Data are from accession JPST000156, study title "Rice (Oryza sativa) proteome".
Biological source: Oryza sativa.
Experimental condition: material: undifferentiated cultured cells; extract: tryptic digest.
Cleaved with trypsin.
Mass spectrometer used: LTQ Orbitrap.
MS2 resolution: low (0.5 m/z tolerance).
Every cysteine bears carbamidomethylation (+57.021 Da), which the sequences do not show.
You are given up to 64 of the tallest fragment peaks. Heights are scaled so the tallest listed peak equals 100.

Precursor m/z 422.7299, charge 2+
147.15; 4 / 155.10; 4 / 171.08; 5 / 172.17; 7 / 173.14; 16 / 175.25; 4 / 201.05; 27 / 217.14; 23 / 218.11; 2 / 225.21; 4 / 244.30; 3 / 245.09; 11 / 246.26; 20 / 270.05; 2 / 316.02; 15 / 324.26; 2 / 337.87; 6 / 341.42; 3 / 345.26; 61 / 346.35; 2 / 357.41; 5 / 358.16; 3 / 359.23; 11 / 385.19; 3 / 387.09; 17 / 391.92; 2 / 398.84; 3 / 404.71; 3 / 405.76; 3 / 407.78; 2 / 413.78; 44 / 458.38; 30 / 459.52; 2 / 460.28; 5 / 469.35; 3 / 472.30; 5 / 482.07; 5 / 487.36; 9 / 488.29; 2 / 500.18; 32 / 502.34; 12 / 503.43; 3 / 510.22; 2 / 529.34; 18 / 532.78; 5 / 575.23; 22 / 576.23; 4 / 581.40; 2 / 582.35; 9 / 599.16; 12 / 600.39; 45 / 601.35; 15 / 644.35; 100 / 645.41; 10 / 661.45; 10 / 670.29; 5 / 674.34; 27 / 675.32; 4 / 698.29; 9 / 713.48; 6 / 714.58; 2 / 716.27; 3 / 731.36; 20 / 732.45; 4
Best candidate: AEDALVAR, 0.99
Modifications: none
Elemental formula: C35H61N11O13
Calculated mass: 843.4450 Da
Precursor error: +0.3 ppm
Share of listed intensity explained: 54%
Cleavages seen: 6 of 7
Neutral mass: 843.445 Da
Annotated peaks: a2 (173.14), b2 (201.05), y2 (246.26), b3 (316.02), y3 (345.26), b4 (387.09), prec-H2O^2+ (413.78), y4 (458.38), y4 isotope (459.52), b5 (500.18), y5 (529.34), b6 (599.16), y6 (644.35), y6 isotope (645.41), b7 (670.29)